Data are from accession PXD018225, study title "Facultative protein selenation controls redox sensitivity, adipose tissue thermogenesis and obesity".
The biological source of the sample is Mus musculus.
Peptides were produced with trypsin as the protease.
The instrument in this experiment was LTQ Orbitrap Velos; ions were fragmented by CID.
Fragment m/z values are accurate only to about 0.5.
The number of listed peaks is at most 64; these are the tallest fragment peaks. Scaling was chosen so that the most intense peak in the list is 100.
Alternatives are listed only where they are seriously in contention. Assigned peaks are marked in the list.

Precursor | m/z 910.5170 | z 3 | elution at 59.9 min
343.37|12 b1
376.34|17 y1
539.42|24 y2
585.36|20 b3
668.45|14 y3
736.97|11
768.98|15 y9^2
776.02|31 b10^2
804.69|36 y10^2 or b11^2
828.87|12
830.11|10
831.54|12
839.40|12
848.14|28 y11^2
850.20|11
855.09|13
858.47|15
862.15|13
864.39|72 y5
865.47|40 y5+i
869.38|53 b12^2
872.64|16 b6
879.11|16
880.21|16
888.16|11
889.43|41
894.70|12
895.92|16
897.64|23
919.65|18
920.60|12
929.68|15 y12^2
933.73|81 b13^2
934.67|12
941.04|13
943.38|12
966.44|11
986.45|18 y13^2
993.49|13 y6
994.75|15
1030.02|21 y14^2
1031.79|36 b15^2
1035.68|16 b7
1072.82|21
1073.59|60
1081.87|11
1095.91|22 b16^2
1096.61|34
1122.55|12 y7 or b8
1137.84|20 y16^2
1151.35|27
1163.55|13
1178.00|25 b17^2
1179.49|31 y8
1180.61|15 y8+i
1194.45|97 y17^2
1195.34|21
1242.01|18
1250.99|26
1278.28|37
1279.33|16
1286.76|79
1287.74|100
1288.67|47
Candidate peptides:
  [TMT6plex]-ILESSLYSAK[TMT6plex]GEEPVEYK[TMT6plex] (prob. 0.99)
Modified residues: a TMT 6/10/11-plex tag on the N-terminus, a TMT 6/10/11-plex tag on K10 and a TMT 6/10/11-plex tag on K18; Molecular formula: C116[13C]12H204N23[15N]3O38; Mass error: +5.4 ppm; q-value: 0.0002; Protein: Integrin alpha-5 (Itga5, P11688); Protein positions: 123-140; Protein's organism: Mus musculus; Measured neutral mass: 2728.529 Da; Order not shown by the fragments: S8-A9, G11-E12, P14-V15